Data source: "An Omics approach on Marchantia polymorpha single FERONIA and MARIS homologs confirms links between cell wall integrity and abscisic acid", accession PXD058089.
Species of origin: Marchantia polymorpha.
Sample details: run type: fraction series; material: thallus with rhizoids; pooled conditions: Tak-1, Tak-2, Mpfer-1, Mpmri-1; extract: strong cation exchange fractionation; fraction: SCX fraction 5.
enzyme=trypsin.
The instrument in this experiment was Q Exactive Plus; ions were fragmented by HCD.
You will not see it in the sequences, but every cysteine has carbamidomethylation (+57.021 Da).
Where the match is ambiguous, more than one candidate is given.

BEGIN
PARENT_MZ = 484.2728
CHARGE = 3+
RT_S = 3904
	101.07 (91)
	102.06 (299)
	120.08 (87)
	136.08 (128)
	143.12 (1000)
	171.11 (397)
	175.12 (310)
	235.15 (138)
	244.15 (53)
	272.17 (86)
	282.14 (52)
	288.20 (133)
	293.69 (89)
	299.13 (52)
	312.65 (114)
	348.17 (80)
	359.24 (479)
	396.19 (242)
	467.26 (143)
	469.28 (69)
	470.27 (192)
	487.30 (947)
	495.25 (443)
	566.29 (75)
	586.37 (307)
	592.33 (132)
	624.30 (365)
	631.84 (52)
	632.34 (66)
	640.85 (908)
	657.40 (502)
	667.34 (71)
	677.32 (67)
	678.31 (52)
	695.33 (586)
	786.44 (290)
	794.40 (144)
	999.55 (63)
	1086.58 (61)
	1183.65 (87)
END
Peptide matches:
1) AVPPSNVEAVQALR | high, 99%
Modified residues: none
Calculated monoisotopic mass: 1449.7940 Da
Precursor error: +1.8 ppm
Share of listed intensity explained: 83%
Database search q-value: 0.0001
Measured neutral mass: 1449.797 Da
Peak labels: 101.07: imm. Q, 102.06: imm. E, 143.12: a2, 171.11: b2, 175.12: y1, 244.15: y4²⁺, 282.14: int(PPS), 288.20: y2, 293.69: y5²⁺, 299.13: int(PSN), 359.24: y3, 396.19: int(PPSN), 469.28: y4-H2O, 470.27: y4-NH3, 487.30: y4, 495.25: int(PPSNV), 566.29: b6, 586.37: y5, 592.33: y11²⁺, 624.30: int(PPSNVE), 631.84: y12-H2O²⁺, 632.34: y12-NH3²⁺, 640.85: y12²⁺, 657.40: y6, 786.44: y7, 794.40: b8, 1086.58: y10, 1183.65: y11